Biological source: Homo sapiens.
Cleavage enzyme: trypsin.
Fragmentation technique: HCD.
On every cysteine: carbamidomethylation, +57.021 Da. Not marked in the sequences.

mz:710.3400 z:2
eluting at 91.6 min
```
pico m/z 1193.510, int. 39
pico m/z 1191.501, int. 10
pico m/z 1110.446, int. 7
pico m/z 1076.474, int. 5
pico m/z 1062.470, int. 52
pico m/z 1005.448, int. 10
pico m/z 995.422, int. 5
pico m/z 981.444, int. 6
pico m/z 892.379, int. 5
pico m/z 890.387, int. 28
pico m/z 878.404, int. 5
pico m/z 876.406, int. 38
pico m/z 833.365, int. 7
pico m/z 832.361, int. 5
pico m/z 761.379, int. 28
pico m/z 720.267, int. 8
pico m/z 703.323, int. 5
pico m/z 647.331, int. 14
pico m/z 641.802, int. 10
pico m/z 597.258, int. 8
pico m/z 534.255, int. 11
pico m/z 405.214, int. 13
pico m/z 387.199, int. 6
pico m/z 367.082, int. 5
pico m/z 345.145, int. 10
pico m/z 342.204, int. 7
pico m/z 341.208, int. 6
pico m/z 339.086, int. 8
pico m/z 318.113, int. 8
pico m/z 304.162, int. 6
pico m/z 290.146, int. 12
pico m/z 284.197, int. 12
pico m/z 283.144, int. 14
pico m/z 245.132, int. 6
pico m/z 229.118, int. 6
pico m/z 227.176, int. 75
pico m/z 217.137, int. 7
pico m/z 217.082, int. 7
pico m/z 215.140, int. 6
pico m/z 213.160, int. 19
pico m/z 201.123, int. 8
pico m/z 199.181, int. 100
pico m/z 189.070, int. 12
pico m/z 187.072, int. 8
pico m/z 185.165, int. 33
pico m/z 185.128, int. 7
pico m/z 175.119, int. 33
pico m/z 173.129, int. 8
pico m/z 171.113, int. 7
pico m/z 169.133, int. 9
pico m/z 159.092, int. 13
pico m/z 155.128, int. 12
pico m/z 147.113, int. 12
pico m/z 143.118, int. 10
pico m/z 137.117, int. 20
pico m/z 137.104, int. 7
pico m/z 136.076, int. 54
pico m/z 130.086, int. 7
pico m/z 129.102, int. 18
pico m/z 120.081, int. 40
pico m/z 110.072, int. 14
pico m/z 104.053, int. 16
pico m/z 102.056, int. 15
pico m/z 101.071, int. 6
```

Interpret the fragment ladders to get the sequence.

Precursor (2+) at m/z 710.3400: neutral mass 1418.665 Da.

y series (read from the C-terminus; start 19.018, water plus a proton):
y1 175.119: +156.101 = R
y2 304.162: +129.043 = E
y4 534.255: +230.093 = possibly E + T, or M + V (order not shown)
y5 647.331: +113.076 = L/I
y6 761.379: +114.048 = N
y7 876.406: +115.027 = perhaps D
y8 1005.448: +129.042 = E
y9 1062.470: +57.022 = G
y10 1193.510: +131.040 = M
MH+ minus the last y ion: 226.16 = perhaps L/I + L/I

So far the sequence reads {226.16}MGE{115.027}NL{230.093}ER, with masses in place of the unread parts. I and L are not distinguished.

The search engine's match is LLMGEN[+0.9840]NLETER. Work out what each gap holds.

226.16: LL, 226.168 by calculation
115.027: N[+0.9840], 115.027 by calculation
230.093: ET, 230.090 by calculation
Peptide mass: 1418.671 Da (calculated).

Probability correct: 0.95
Fragment matches:
* 175.119 = y1
* 304.162 = y2
* 534.255 = y4
* 647.331 = y5
* 761.379 = y6
* 876.406 = y7
* 1005.448 = y8
* 1062.470 = y9
* 1193.510 = y10
* 597.258 = y10(2+)
* 227.176 = b2
* 387.199 = y3-H2O
* 199.181 = a2
* 187.072 = internal-GE
* 189.070 = internal-MG
* 217.137 = internal-LM-CO
* 245.132 = internal-LM
* 318.113 = internal-MGE
* 102.056 = immonium E
* 104.053 = immonium M